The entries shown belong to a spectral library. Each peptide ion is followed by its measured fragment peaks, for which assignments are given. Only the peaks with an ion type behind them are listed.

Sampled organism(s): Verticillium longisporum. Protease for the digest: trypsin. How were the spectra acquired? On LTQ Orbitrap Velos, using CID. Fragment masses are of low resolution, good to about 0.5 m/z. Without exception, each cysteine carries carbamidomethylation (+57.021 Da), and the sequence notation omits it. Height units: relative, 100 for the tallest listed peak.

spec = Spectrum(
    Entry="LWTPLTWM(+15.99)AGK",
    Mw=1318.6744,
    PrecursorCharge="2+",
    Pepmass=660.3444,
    m_z=[272.11,300.23,401.29,480.30,501.83,510.83,611.41,651.39,709.31,822.50,919.41,1002.57,1020.36],
    int=[2,10,12,2,45,15,3,100,4,6,43,2,35],
    label=["a2","b2","b3","b4-18","y9-18^2","y9^2","b5","precursor-18^2","y6","y7","y8","y9-18","y9"]
)
Match confidence: 99%